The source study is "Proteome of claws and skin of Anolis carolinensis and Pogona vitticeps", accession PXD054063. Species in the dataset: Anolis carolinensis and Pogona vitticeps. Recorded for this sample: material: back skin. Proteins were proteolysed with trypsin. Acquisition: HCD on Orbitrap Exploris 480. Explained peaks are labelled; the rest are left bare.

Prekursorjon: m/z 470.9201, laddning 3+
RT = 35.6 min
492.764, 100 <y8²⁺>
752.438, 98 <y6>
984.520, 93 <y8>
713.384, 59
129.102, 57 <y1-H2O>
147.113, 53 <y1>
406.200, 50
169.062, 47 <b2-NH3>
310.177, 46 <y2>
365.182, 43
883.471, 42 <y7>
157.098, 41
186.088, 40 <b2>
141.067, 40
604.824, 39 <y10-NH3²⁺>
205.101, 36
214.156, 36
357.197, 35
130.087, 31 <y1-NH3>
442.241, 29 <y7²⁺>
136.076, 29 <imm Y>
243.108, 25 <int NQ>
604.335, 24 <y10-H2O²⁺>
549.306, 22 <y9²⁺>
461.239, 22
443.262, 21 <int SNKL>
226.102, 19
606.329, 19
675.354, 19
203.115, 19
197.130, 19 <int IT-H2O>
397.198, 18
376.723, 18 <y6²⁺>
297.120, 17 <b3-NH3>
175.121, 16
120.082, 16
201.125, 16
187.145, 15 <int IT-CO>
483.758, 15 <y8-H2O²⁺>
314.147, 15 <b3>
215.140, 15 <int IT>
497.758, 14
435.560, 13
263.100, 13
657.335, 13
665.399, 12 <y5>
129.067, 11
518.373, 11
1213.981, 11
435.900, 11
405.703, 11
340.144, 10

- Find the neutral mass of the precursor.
  1409.738 Da, calculated as (m/z − 1.00728) × 3.

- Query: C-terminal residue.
  Lysine (K).

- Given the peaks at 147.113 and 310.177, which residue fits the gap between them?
  A gap of 163.064 fits tyrosine (Y), residue mass 163.063.

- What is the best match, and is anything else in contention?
  ANQITMSNKLYK [confident, 99%]

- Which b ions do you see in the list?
  b2 and b3.

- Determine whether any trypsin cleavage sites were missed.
  1, on the C-terminal side of K9.

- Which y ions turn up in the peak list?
  y1, y2, y5, y6, y7, y8 and y9.

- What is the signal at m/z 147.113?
  You are looking at y1 at m/z 147.113, which corresponds to the last residue (K), charge 1+.